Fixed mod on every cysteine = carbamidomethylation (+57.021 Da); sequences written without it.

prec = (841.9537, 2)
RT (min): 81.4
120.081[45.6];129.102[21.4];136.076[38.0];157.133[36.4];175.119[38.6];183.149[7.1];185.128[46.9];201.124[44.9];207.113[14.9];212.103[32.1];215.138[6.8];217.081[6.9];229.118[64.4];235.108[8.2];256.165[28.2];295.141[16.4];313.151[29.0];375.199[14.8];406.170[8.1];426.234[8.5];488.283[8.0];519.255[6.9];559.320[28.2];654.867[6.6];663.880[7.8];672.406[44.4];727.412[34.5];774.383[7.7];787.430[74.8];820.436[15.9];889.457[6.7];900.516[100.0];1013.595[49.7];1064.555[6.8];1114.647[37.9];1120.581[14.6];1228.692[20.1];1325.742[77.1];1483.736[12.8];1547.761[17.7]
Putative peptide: VEEPNTLIDLALAER, probability 0.99
Modifications: none
Monoisotopic mass: 1681.8887 Da
Precursor error: +2.5 ppm
Intensity explained: 74%
Bond coverage: 12 of 14
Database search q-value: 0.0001
Taxon: Dreissena polymorpha
Assigned peaks:
900.516 y8
1325.742 y12
787.430 y7
229.118 b2
1013.595 y9
185.128 internal LA
201.124 a2
672.406 y6
175.119 y1
1114.647 y10
157.133 internal LA-CO
212.103 internal PN
313.151 internal PNT
256.165 internal ALA
559.320 y5
1228.692 y11
295.141 internal PNT-H2O
375.199 y3
426.234 internal PNTL
488.283 y4
215.138 internal TL
654.867 y12-NH3 2+

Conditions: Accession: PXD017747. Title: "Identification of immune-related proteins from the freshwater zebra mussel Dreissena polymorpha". The sample was prepared from Dreissena polymorpha. Digested with trypsin. Recorded on Q Exactive HF.